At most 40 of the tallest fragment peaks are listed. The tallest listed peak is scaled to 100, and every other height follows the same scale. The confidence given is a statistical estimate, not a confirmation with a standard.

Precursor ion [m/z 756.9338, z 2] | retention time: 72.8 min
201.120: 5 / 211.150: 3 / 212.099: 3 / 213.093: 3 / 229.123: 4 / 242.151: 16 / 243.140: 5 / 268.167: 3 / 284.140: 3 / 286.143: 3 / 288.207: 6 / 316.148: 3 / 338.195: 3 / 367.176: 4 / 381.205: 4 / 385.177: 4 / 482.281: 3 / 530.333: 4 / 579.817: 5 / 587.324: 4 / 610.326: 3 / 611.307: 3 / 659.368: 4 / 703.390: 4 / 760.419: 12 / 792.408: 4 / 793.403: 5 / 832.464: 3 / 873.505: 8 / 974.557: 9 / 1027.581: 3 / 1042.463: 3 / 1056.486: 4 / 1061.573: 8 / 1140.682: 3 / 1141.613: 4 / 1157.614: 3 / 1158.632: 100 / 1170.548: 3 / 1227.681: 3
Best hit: GALLPSTLTELELR, secure, 99%
Formula: C67H117N17O22
Monoisotopic mass: 1511.8559 Da
Precursor error: -1.9 ppm
Bond coverage: 9 of 13
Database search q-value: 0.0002
Neutral mass: 1511.853 Da
Residues the ladder does not order: G1-L3, L11-E12, L13-R14
Explained peaks: 242.151 = b(3), 288.207 = y(2), 530.333 = y(4), 579.817 = y(10)^2+, 659.368 = y(5), 760.419 = y(6), 873.505 = y(7), 974.557 = y(8), 1061.573 = y(9), 1141.613 = y(10)-NH3, 1158.632 = y(10)

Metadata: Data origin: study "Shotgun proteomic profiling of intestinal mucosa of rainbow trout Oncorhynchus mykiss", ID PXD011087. Species sampled: Oncorhynchus mykiss. Experimental condition: material: posterior intestinal mucosa; treatment: Yersinia ruckeri biotype 2 (A7959-11) bath exposure; time: 3 days post exposure; extract: FASP tryptic digest. The digesting enzyme was trypsin. Instrument used: TripleTOF 5600.